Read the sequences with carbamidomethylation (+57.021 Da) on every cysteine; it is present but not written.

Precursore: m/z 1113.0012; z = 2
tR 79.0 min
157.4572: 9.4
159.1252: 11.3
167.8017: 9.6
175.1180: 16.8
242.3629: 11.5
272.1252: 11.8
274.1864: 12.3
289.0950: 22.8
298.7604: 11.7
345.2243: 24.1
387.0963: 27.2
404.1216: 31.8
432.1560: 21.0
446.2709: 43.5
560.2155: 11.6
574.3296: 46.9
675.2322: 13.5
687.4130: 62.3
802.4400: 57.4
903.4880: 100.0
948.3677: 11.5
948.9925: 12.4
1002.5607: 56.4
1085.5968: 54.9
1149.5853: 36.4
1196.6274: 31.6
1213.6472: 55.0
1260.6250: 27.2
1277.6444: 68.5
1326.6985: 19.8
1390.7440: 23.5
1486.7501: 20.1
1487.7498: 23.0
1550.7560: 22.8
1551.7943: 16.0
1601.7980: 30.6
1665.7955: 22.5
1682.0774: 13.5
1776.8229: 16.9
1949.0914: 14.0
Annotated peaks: 175.12 [y1], 274.19 [y2], 345.22 [y3], 446.27 [y4], 574.33 [y5], 687.41 [y6], 802.44 [y7], 903.49 [y8], 1002.56 [y9], 1149.59 [y10], 1277.64 [y11], 1390.74 [y12], 1550.76 [y13], 1665.80 [y14], 272.13 [b3], 432.16 [b4], 560.22 [b5], 675.23 [b6], 948.37 [b8], 1085.60 [y10-64], 1213.65 [y11-64], 1260.63 [y11-17], 1601.80 [y14-64], 1776.82 [y15-17], 289.10 [int CQ], 404.12 [int CQD]
Best candidate: GDVCQDCIQM(ox)VTDIQTAVR
Chance of being right: 99%
Elemental formula: C88H149N27O34S3
Mass error: -2.0 ppm
Bond coverage: 16 of 18
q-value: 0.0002
Protein: Prosaposin (PSAP, P07602)
Protein positions: 195-213
Cleavage: one end was not made by the enzyme

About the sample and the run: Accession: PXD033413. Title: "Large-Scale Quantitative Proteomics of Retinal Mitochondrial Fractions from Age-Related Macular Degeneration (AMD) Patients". Sample species: Homo sapiens. Experimental condition: material: retinal pigment epithelium, organelle-enriched fraction; clinical group: no AMD (Minnesota Grading System stage 1). Cleaved with trypsin. Which instrument? Orbitrap Fusion Lumos.